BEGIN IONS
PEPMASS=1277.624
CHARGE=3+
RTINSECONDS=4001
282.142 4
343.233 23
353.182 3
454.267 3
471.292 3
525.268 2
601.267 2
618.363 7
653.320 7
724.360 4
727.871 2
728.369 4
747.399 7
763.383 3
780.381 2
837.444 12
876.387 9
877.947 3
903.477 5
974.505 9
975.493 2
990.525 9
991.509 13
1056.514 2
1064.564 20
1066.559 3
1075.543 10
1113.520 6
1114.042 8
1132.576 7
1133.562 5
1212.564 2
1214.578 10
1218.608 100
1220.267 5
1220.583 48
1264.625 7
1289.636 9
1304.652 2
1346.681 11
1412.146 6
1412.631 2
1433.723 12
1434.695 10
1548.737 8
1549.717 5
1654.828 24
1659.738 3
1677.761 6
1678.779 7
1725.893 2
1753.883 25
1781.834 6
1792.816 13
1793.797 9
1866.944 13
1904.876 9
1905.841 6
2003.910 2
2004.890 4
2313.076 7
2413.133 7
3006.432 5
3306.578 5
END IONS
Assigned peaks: {"1218.608": "y11", "343.233": "y3", "991.509": "b11-H2O", "1792.816": "y17", "1433.723": "y14", "1346.681": "y13", "1289.636": "y12", "990.525": "y9", "1548.737": "y15", "1678.779": "y16+i", "747.399": "y6", "618.363": "y5", "2413.133": "y23-NH3", "1412.146": "b29-H2O(2+)", "1677.761": "y16", "1133.562": "b23-NH3(2+)", "3006.432": "y29", "3306.578": "y32", "1220.267": "y36(3+)", "903.477": "y8", "282.142": "PPS internal", "1659.738": "y16-H2O", "454.267": "y4-NH3", "471.292": "y4", "353.182": "PPSA internal", "601.267": "PMSGVE internal", "1304.652": "b14", "1412.631": "b29-NH3(2+)", "525.268": "b6"}
Proposed sequence: ATPPSASNVAIHTGPPQAEVIDEDSGAPMSGVEFQPVK (prob. 0.90)
PTMs: none | Calculated mass: 3829.8469 Da | Explained intensity: 49% | Bond coverage: 17 of 37 | Protein's organism: Sordaria macrospora | Observed mass: 3829.850 Da

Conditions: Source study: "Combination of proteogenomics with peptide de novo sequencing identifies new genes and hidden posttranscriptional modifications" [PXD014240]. Sample origin: Sordaria macrospora. Cleaved with trypsin.